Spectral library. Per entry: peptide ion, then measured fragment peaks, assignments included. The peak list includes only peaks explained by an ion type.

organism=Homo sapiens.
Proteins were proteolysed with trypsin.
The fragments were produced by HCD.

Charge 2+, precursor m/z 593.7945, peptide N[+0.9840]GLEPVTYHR
173.055/3 b2
175.118/6 y1
215.139/1 int LE-CO
243.133/6 int LE
258.144/13 a3
268.128/1 b3-H2O
286.139/14 b3
312.177/3 y2
386.707/13 y6++
387.183/6 a4
415.181/8 b4
442.222/11 y7-H2O++
475.238/4 y3
576.286/12 y4
675.353/5 y5
755.381/2 y6-NH3
772.406/100 y6
883.443/4 y7-H2O
901.447/14 y7
Reliability: secure

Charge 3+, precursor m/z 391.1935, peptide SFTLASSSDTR
120.082/22 immonium F
158.093/2 y1-NH3
175.120/6 y1
185.129/2 int LA
187.145/64 int TL-CO
197.130/2 int TL-H2O
207.114/100 a2
215.140/14 int TL
221.129/6 int FT-CO
230.612/2 y4-H2O++
231.114/4 int FT-H2O
235.109/12 b2
249.124/4 int FT
258.157/1 y2-H2O
259.141/2 y2-NH3
276.168/77 y2
286.178/1 int TLA
318.146/7 b3-H2O
336.157/5 b3
353.163/8 y7-H2O++
373.183/2 y3-H2O
409.706/4 y8-H2O++
431.232/4 b4-H2O
460.222/4 y4-H2O
478.228/13 y4
502.265/2 b5-H2O
565.262/2 y5
634.283/2 y6-H2O
652.291/5 y6
705.320/61 y7-H2O
723.330/14 y7
818.403/10 y8-H2O
919.451/1 y9-H2O
Reliability: secure

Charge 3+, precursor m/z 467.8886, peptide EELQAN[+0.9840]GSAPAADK
101.071/6 immonium Q
102.055/8 a1
127.050/4 int GS-H2O
129.102/15 y1-H2O
130.086/10 y1-NH3
131.082/5 int SA-CO
141.066/3 int SA-H2O
141.102/8 int AP-CO
145.061/10 int GS
147.113/21 y1
159.077/3 int SA
169.097/13 int AP
173.056/6 int N[+0.9840]G
187.072/4 int AN[+0.9840]
200.103/3 int QA
231.098/12 a2
240.135/12 int APA
241.082/24 b2-H2O
242.078/7 int N[+0.9840]GS-H2O
242.150/23 int LQ
244.092/3 int AN[+0.9840]G
244.129/3 y2-H2O
251.137/70 y5++
259.092/17 b2
260.090/3 int N[+0.9840]GS
262.140/17 y2
286.656/2 y6++
333.177/22 y3
353.184/2 int ELQ-H2O
354.167/19 b3-H2O
355.162/22 int PAAD
371.194/8 int ELQ
404.214/23 y4
407.190/5 y9-H2O++
482.223/12 b4-H2O
500.235/6 b4
501.267/100 y5
506.739/2 y11-H2O++
507.239/3 y11-H2O++ 13C
553.264/10 b5-H2O
571.275/4 b5
572.306/17 y6
659.337/13 y7
698.346/2 y8-H2O
716.360/9 y8
813.367/4 y9-H2O
831.384/8 y9
902.416/2 y10
Reliability: secure